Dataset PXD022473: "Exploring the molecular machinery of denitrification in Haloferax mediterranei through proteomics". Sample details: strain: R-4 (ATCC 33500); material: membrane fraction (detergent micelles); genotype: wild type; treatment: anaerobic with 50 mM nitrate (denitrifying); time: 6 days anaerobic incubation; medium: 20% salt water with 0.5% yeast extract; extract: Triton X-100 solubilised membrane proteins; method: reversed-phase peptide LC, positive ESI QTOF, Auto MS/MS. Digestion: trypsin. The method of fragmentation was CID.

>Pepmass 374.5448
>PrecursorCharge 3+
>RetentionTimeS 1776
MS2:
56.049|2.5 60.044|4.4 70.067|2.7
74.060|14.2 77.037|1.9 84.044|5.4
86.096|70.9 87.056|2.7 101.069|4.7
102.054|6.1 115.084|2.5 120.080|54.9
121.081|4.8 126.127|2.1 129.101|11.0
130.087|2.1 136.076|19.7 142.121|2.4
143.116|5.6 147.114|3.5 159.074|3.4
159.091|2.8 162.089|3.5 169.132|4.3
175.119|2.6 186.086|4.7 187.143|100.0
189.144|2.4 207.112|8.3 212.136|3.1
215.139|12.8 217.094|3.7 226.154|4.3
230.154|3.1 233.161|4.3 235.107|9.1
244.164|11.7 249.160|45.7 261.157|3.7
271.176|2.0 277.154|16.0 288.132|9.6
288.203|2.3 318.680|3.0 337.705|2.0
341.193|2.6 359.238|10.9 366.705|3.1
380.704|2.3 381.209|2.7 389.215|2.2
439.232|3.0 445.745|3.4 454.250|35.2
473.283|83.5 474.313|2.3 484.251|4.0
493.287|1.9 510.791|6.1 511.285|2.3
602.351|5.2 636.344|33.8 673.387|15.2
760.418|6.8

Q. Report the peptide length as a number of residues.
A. The peptide has 10 residues.

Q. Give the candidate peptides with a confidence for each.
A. TIFSAETKPK - high

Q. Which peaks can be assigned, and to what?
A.
* 60.044 = immonium S
* 70.067 = immonium P
* 74.060 = y(1)++
* 84.044 = immonium E-H2O
* 86.096 = immonium L/I
* 102.054 = immonium E
* 120.080 = immonium F
* 129.101 = y(1)-H2O+
* 130.087 = y(1)-NH3+
* 147.114 = y(1)+
* 187.143 = a(2)+
* 207.112 = internal FS-CO
* 215.139 = b(2)+
* 226.154 = y(2)-H2O+
* 235.107 = internal FS
* 244.164 = y(2)+
* 261.157 = internal IF
* 454.250 = y(8)++
* 510.791 = y(9)++
* 602.351 = y(5)+
* 673.387 = y(6)+
* 760.418 = y(7)+

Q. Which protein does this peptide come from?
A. Phosphate ABC transporter periplasmic substrate-binding protein (pstS2, I3R759), residues 164 to 173.

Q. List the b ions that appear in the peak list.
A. b2.

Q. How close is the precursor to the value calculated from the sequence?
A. The error is -0.2 ppm, given a calculated m/z of 374.5449.